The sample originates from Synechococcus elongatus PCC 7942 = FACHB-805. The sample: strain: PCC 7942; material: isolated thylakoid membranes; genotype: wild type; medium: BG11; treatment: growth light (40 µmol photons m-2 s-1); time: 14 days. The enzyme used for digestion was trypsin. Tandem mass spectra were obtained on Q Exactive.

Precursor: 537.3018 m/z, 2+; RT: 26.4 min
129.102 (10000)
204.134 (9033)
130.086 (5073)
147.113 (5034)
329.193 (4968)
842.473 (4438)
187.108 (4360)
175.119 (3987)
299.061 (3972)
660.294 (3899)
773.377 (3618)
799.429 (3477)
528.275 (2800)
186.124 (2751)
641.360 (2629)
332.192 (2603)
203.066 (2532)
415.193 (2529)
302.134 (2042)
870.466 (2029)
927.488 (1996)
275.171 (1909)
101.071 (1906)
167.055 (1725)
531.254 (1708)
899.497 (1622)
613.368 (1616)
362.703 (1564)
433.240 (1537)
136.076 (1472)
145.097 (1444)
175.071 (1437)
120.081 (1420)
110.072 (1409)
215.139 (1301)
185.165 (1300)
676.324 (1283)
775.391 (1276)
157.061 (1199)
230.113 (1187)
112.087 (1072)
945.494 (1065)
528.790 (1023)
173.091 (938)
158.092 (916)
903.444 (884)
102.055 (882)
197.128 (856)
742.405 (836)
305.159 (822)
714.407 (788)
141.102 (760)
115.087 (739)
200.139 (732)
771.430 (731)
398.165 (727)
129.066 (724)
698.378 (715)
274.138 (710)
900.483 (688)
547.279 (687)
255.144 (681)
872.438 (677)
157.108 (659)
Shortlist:
1. REELLTGAGK: 99%
Precursor error: +1.3 ppm
Explained intensity: 56%
Bonds covered: 7 of 9
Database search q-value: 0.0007
Measured neutral mass: 1072.589 Da
Specificity: one end was not made by the enzyme
Residues the ladder does not order: R1-E3
Labelled peaks:
imm. E	102.055
imm. R-NH3	112.087
y1-H2O	129.102
y1-NH3	130.086
y1	147.113
y2-H2O	186.124
y2-NH3	187.108
y2	204.134
int TGA	230.113
y3	275.171
y4	332.192
b6-H2O²⁺	362.703
b3-NH3	398.165
b3	415.193
y5	433.240
b4	528.275
p-NH3²⁺	528.790
a5	613.368
b5	641.360
b6	742.405
y8-NH3	771.430
b7	799.429
a8	842.473
b8	870.466
a9	899.497
b9	927.488